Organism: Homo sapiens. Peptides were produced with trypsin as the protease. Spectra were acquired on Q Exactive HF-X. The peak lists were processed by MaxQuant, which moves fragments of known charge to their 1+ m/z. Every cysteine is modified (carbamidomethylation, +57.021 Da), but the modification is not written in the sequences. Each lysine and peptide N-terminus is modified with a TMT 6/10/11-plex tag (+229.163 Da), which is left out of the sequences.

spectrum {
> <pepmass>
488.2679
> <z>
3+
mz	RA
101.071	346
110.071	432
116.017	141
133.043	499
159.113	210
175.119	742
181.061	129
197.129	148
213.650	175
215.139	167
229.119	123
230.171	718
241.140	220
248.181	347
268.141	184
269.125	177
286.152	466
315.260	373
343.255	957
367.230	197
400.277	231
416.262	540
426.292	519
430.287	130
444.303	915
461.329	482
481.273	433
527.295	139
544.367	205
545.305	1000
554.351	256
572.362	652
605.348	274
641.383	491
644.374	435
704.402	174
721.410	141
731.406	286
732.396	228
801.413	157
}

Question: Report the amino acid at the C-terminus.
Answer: Arginine (R).

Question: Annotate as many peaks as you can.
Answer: 175.119 (y1) | 416.262 (y3) | 545.305 (y4) | 644.374 (y5) | 731.406 (y6) | 343.255 (b1) | 444.303 (b2) | 572.362 (b3) | 732.396 (b4) | 286.152 (y2-NH3) | 527.295 (y4-H2O) | 426.292 (b2-H2O) | 554.351 (b3-H2O) | 801.413 (b5-H2O) | 315.260 (a1) | 544.367 (a3) | 704.402 (a4) | 229.119 (VE internal) | 101.071 (imm(Q)) | 133.043 (imm(C(cam))) | 230.171 (cleaved tag)

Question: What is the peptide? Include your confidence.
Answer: ITQCSVEIQR (confident)

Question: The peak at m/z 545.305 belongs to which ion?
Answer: Peak m/z 545.305 -> y4: the last 4 residues (EIQR), charge 1+.